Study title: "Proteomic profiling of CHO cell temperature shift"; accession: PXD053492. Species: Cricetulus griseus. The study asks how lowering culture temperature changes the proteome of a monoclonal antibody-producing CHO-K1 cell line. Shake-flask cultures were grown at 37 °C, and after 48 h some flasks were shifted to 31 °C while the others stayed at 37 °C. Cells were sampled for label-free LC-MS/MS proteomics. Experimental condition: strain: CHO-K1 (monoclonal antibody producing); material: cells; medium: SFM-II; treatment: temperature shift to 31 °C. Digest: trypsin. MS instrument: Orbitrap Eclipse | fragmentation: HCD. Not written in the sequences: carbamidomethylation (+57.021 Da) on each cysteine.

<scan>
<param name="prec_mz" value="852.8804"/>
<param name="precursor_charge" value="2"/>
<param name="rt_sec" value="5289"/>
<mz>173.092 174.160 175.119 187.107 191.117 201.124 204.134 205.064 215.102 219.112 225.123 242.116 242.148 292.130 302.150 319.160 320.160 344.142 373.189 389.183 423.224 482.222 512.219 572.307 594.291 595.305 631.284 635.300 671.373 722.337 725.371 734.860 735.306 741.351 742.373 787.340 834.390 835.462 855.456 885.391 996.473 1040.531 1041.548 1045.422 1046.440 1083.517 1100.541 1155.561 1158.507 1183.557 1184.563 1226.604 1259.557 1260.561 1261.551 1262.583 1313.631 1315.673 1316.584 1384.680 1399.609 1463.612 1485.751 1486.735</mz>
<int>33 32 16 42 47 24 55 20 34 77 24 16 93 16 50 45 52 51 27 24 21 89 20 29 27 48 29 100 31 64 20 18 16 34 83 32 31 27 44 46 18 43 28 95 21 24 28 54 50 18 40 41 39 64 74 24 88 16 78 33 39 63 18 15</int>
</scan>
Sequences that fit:
1. IQM[Oxidation]GTLCYSPDFEK: 0.99
Matched intensity: 30%
Bond coverage: 9 of 13
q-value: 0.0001
Measured neutral mass: 1703.746 Da
Order not shown by the fragments: I1-Q2, P10-D11, F12-K14
Labelled peaks:
ion	m/z
y3	423.224
y5	635.300
y6	722.337
y7	885.391
y8	1045.422
y9	1158.507
y10	1259.557
y11	1316.584
y12	1463.612
b2	242.148
b3	389.183
y12-CH4SO	1399.609
y13-H2O²⁺	787.340
b2-NH3	225.123
Probably mixed in: FATASADGQIFIYDGK/2 at m/z 852.42, with y2 204.134, b2 219.112, y3 319.160, b3 320.160, y4 482.222, y5 595.305, y6 742.373, y7 855.456, y9 1040.531, y10 1155.561, y11 1226.604, y12 1313.631